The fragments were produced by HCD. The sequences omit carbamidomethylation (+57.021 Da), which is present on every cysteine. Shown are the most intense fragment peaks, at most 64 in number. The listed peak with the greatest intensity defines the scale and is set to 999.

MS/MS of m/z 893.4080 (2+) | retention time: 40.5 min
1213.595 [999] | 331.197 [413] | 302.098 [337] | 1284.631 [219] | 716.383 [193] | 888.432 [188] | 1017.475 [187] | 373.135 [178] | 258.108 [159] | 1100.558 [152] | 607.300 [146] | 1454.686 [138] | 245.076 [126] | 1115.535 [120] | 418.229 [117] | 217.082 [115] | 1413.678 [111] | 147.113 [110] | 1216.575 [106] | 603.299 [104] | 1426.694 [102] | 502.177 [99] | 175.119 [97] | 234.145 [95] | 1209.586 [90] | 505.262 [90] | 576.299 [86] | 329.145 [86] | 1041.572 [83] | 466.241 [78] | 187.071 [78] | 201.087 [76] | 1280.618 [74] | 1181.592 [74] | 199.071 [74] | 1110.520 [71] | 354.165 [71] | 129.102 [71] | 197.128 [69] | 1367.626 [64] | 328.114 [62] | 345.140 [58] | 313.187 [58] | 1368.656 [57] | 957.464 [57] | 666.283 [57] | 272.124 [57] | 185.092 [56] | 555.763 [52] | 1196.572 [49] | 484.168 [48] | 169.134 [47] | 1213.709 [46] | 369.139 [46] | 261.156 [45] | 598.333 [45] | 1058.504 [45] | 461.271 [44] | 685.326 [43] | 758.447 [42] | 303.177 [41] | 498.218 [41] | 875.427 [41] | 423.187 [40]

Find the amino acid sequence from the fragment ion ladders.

Precursor record: m/z 893.4080 | charge 2+ | neutral mass 1784.801 Da.

The y series goes from the C-terminus, and its starting value is water plus a proton (19.018):
y1 175.119: +156.101 = R
y2 303.177: +128.058 = Q
y3 466.241: +163.064 = Y
y4 603.299: +137.058 = H
y5 716.383: +113.084 = L/I
y7 888.432: +172.049 = tentatively D + G, order unknown
y8 1017.475: +129.043 = E
y10 1213.595: +196.120 = tentatively P + V, order unknown
y11 1284.631: +71.036 = A
y12 1413.678: +129.047 = E
From the last y ion to the whole peptide (MH+): 372.13 = a gap that this step does not resolve

Beginning at a proton (1.007), read the b ions from the N-terminus:
b2 245.076: +244.069 = tentatively D + E, or M(+15.99) + P, order unknown
b3 302.098: +57.022 = G
b4 373.135: +71.037 = A
b5 502.177: +129.042 = E

So far the sequence reads [gap 244.069]GAEA[gap 196.120]E[gap 172.049]LHYQR, with masses in place of the unread parts. Mass does not tell L from I, so L stands for either.

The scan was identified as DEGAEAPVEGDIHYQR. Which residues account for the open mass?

244.069 = DE (calculated 244.070)
196.120 = PV (calculated 196.121)
172.049 = GD (calculated 172.048)
Whole peptide: calculated 1784.797 Da, measured 1784.801.

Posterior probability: 99%
Peak identities:
175.119 y1
303.177 y2
466.241 y3
603.299 y4
716.383 y5
888.432 y7
1017.475 y8
1213.595 y10
607.300 y10 2+
1284.631 y11
1413.678 y12
245.076 b2
302.098 b3
373.135 b4
502.177 b5
1196.572 y10-NH3
484.168 b5-H2O
217.082 a2
345.140 a4
169.134 internal-PV-CO
187.071 internal-EG
197.128 internal-PV
201.087 internal-AE
258.108 internal-EGA
272.124 internal-AEA
329.145 internal-GAEA
498.218 internal-PVEGD